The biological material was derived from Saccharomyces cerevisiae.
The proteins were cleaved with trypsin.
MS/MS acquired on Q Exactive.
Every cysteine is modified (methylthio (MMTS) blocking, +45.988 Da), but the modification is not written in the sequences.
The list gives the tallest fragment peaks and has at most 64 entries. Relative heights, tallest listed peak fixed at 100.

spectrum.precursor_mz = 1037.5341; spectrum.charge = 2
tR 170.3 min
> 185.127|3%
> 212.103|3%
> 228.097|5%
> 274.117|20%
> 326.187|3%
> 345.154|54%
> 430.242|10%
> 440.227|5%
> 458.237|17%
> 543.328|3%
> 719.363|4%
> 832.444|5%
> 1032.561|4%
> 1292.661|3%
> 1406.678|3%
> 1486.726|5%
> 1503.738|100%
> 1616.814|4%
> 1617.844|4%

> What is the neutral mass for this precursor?
M = (m/z − 1.00728) × 2 = 2073.054 Da.

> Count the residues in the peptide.
Residue count: 18.

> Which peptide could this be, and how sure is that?
* SWALLPNMETVLNSLTER: 99%

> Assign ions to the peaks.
{"y6": 719.363, "y7": 832.444, "y9": 1032.561, "y12": 1406.678, "y13": 1503.738, "y14": 1616.814, "b2": 274.117, "b3": 345.154, "b4": 458.237, "b4-18": 440.227, "a4": 430.242, "int AL": 185.127, "int PN": 212.103}

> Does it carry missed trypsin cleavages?
No missed cleavages.